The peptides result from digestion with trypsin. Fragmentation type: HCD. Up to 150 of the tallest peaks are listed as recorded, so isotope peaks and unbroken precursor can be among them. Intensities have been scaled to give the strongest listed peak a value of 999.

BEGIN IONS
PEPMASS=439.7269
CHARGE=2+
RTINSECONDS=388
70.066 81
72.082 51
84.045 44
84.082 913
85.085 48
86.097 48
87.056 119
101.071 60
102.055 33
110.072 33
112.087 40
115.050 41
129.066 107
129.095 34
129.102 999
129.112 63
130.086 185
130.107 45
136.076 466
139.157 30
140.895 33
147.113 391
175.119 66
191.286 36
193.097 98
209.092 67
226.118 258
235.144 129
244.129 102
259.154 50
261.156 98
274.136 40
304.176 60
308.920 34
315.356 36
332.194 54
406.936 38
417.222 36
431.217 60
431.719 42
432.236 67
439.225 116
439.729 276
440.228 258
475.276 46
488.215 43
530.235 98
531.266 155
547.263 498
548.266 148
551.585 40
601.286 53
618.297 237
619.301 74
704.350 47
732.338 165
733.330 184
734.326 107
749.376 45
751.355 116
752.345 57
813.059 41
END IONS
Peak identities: y1 = 147.113, y2 = 261.156, y3 = 332.194, b2 = 304.176, b3 = 432.236, b4 = 547.263, b4²⁺ = 274.136, b5 = 618.297, b6 = 732.338, y1-H2O = 129.102, y1-NH3 = 130.086, y2-NH3 = 244.129, b4-NH3 = 530.235, a1 = 129.112, a6 = 704.350, p-NH3²⁺ = 431.217, p²⁺ = 439.729, imm. Q-NH3 = 84.045, imm. K-NH3 = 84.082, imm. N = 87.056, imm. Q = 101.071, imm. R-NH3 = 112.087, imm. K-NH3+i = 85.085, y1-H2O+i = 130.107, p-NH3²⁺+i = 431.719, p²⁺+i = 440.228, b4+i = 548.266, b5+i = 619.301
First choice: RFQDANK
Conf.: 99%
Modified residues: none | Precursor mass error: -1.6 ppm | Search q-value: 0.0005 | Residues whose order the peaks leave open: R1-F2